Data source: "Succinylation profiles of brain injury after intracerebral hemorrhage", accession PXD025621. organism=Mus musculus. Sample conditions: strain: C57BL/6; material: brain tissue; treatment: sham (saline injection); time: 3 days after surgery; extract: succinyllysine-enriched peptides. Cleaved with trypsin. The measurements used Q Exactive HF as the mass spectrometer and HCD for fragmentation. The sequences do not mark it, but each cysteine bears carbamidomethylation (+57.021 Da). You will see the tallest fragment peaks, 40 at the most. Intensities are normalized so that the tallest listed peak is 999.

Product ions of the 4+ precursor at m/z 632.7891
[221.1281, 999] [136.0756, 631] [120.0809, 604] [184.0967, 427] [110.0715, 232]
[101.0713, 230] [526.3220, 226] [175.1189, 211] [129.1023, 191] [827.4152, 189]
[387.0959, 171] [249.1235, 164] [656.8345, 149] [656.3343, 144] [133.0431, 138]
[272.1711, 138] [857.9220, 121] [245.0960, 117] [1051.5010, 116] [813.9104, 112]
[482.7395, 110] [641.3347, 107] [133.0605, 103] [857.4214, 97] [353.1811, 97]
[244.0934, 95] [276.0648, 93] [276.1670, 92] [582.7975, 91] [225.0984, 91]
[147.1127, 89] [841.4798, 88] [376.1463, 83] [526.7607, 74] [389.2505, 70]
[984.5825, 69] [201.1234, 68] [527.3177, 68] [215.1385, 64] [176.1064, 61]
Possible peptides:
#1 TFQDCYSSK(succ)FLSHWDHITR, probability 0.99
Theoretical neutral mass: 2527.1227 Da
Error: +1.8 ppm
Share of listed intensity explained: 72%
Cleavages seen: 13 of 18
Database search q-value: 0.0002
Observed mass: 2527.127 Da
Order not fixed by the main ion series: T1-F2, Q3-Y6, S8-K9
Ions assigned:
101.0713: Q immonium
110.0715: H immonium
120.0809: F immonium
133.0431: C(cam) immonium
136.0756: Y immonium
175.1189: y1
176.1064: y4^3
201.1234: int(LS)
215.1385: int(IT)
221.1281: a2
225.0984: int(SH)
244.0934: int(QD)
249.1235: b2
276.0648: int(DC)
276.1670: y2
389.2505: y3
482.7395: y7^2
582.7975: y9^2
641.3347: y5
656.3343: y10^2
656.8345: y10^2 M+1
813.9104: y12^2
827.4152: y6
857.4214: y13^2
857.9220: y13^2 M+1
1051.5010: y8